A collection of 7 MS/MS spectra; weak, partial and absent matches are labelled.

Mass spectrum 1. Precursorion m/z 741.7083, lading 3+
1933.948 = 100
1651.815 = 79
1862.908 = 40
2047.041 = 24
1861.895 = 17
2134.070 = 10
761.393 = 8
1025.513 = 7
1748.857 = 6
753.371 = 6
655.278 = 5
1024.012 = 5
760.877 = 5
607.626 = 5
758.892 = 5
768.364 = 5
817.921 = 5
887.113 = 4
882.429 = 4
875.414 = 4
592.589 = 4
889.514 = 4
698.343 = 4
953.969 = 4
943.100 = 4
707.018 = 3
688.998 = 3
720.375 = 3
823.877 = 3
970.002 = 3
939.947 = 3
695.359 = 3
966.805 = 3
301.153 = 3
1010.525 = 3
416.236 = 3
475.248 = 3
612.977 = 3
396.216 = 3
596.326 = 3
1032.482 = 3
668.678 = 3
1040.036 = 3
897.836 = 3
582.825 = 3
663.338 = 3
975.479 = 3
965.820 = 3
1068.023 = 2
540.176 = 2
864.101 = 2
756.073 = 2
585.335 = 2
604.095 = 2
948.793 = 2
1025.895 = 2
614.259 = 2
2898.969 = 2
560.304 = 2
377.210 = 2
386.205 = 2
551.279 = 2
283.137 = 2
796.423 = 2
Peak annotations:
ion	m/z
y5	475.248
y10	1032.482
b12++	596.326
b15++	760.877
b16	1651.815
b17	1748.857
b18	1862.908
b19	1933.948
b20	2047.041
b20++	1024.012
b21	2134.070
y19-H2O++	953.969
b4-H2O	396.216
b8-NH3	796.423
int(TNAV)	386.205
Peptide matches:
  KVADALTNAVAHVDDMPNALSA (50%)

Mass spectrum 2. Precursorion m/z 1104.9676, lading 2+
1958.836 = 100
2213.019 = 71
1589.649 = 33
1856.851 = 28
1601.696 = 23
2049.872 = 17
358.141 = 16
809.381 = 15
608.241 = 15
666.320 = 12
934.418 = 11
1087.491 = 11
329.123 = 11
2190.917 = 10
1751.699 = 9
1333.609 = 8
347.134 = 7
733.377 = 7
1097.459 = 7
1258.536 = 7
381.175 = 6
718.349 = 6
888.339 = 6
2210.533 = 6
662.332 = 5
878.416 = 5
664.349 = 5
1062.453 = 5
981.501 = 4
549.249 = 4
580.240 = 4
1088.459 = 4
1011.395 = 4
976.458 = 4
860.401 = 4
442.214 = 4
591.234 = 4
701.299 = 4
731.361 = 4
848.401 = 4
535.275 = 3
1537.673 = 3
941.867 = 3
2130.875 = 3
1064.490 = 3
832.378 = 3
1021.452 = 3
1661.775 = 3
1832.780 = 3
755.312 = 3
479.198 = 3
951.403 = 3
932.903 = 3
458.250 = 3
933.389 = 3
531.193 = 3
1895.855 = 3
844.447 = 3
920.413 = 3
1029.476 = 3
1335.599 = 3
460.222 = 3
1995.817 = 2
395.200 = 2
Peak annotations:
ion	m/z
y7	809.381
y9	1029.476
y12	1258.536
y15	1601.696
y18	1958.836
b4	479.198
b5	608.241
b8	951.403
b8-H2O	933.389
int(PMEPM[+15.9949]V)	701.299
Peptide matches:
  SYPMEPM[+15.9949]VN[+0.9840]GGGYPYESASR (45%)
  SYPMEP[+15.9949]MVN[+0.9840]GGGYPYESASR (5%)
Positional isomers that this scan does not fully resolve.

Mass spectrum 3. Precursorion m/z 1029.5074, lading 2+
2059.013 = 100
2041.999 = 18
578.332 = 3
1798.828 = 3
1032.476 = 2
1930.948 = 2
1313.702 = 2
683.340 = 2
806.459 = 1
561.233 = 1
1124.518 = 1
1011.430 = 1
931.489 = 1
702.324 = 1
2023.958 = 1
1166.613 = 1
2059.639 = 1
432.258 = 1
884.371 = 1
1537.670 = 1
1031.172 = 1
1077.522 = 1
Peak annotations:
ion	m/z
y5	578.332
b8	1011.430
b9	1124.518
b15	1798.828
Peptide matches:
  ESTQNWHQLENIGNFIK (85%)
Monoisotopic mass: 2056.9967 Da
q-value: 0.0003
Protein's organism: Homo sapiens
Residues whose order the peaks leave open: E1-Q8, E10-I12, G13-F15, I16-K17

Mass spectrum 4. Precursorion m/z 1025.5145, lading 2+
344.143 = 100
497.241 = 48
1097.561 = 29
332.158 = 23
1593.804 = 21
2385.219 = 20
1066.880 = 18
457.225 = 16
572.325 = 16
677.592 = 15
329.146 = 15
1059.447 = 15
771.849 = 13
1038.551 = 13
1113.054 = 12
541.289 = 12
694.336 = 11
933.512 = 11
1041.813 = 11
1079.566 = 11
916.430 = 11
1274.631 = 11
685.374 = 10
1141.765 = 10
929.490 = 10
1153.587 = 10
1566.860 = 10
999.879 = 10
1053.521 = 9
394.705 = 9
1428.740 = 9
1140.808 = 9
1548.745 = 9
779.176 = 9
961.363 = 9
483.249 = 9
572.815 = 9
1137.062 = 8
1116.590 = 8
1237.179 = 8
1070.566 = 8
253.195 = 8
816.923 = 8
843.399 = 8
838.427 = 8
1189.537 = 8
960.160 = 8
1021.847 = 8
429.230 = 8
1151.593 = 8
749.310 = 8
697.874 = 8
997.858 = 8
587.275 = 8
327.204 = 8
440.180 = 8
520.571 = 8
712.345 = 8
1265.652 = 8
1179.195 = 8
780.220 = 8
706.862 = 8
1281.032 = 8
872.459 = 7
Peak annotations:
ion	m/z
y2	329.146
y4	497.241
y9	1053.521
y14	1593.804
b3	344.143
b4	457.225
b15-H2O++	816.923
a4	429.230
int(PAY)	332.158
Peptide matches:
  DVEIPLDSKPVSSWPAYF (65%)

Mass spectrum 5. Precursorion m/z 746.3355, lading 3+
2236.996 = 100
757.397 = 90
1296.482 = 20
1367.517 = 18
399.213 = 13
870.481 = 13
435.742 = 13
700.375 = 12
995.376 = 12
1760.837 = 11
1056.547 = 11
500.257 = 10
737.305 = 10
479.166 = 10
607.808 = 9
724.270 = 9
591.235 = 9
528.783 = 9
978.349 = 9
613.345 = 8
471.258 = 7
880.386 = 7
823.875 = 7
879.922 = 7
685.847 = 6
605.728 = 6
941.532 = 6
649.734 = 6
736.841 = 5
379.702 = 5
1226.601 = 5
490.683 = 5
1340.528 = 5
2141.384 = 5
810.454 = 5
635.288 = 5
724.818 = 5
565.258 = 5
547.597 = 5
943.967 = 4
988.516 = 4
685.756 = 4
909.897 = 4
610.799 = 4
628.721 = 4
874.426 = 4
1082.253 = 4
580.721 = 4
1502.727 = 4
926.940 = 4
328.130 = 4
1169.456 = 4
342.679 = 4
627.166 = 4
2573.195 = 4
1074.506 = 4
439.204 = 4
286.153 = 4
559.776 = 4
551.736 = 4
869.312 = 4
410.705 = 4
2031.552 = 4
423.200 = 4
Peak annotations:
ion	m/z
y3	399.213
y4	500.257
y5	613.345
y6	700.375
y7	757.397
y8	870.481
y8++	435.742
y9	941.532
y9++	471.258
y10	1056.547
y10++	528.783
y12++	685.847
y15++	879.922
y16++	943.967
b3	479.166
b7	995.376
b8++	591.235
b9	1296.482
b10	1367.517
b7-NH3	978.349
p	2236.996
Peptide matches:
  C[+119.0041]QKIC[+57.0215]DQWDALGSLTHSR (90%)
Monoisotopic mass: 2235.9823 Da
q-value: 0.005
Protein's organism: Homo sapiens
Residues whose order the peaks leave open: C1-Q2, I4-D6, H16-R18

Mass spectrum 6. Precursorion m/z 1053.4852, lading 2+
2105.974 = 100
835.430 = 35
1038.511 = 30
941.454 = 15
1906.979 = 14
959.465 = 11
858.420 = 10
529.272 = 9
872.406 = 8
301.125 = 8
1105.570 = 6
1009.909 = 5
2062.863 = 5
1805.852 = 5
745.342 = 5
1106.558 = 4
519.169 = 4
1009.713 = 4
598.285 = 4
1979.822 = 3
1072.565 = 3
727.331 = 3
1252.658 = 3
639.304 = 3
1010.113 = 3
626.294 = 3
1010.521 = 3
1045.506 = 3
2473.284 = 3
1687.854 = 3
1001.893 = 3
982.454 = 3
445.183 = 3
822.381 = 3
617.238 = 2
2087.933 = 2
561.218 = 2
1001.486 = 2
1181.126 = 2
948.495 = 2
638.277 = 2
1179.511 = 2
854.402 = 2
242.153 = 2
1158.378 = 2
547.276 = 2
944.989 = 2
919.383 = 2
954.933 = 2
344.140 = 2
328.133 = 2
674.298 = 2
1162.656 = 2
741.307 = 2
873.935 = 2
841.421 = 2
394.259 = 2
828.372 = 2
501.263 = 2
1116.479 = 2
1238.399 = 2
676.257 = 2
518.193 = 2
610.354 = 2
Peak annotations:
ion	m/z
y4	529.272
y7	872.406
y9	1179.511
y15	1805.852
b2	301.125
b5	626.294
b6	727.331
y7-H2O	854.402
Peptide matches:
  HYPLN[+0.9840]TVTFC[+57.0215]DLDPQER (60%)

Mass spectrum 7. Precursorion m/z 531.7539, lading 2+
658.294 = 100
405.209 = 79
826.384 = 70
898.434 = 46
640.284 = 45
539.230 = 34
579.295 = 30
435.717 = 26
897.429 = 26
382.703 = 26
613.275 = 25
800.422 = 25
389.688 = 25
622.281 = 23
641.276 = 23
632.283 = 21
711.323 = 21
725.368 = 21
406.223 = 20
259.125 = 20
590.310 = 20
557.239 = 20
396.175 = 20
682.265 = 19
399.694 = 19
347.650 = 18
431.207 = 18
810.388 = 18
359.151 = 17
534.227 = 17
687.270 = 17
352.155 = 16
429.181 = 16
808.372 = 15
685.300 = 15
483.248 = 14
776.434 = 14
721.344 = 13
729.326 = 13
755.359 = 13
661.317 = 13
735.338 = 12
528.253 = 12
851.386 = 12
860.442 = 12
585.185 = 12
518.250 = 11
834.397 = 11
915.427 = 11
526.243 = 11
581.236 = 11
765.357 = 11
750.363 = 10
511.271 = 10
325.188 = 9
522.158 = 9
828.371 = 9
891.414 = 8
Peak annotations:
ion	m/z
y4	405.209
y7	721.344
y9	915.427
b4	429.181
b5	557.239
b6	658.294
b7	755.359
b8	826.384
b9	897.429
b5-H2O	539.230
b6-H2O	640.284
b6-NH3	641.276
b8-H2O	808.372
Peptide matches:
  FGHSQTPAAF (99%)
Monoisotopic mass: 1061.4930 Da
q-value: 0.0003
Protein's organism: Homo sapiens
Residues whose order the peaks leave open: G2-H3

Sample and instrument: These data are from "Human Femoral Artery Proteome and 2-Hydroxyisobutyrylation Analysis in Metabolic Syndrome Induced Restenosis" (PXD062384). The sample was sourced from Homo sapiens. The protease used was trypsin. Source instrument: timsTOF Pro. Fragment peaks have been charge-reduced to 1+ wherever their charge could be determined.